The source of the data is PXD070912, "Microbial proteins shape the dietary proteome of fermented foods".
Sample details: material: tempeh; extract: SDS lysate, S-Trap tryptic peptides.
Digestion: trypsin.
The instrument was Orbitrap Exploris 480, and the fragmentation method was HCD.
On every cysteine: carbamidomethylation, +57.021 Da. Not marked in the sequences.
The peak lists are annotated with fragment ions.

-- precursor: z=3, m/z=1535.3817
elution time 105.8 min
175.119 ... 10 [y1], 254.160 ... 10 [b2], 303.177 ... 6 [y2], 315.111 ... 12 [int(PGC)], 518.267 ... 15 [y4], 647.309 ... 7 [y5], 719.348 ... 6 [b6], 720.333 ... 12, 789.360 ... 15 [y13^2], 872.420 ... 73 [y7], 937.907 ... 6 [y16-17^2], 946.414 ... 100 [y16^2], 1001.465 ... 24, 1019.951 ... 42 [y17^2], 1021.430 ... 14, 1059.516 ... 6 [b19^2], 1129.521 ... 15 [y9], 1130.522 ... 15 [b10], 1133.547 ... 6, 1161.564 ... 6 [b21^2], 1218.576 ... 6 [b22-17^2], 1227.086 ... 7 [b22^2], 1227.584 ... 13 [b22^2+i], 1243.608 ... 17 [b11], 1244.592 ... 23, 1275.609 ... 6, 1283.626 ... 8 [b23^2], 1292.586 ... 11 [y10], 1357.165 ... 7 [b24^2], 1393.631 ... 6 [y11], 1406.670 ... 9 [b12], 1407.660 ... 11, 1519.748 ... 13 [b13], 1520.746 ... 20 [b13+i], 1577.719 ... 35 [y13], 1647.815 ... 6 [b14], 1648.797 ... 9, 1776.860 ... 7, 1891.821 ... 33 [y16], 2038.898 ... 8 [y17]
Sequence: RPSYTNGPQEIYIQQGN[+0.9840]GIFGMIFPGCPSTYQEPQESQQR
Conf.: low, 50%
Alternatives: RPSYTNGPQEIYIQ[+0.9840]QGNGIFGMIFPGCPSTYQEPQESQQR (very low, 25%); RPSYTNGPQEIYIQQ[+0.9840]GNGIFGMIFPGCPSTYQEPQESQQR (very low, 20%)
Neutral mass: 4603.123 Da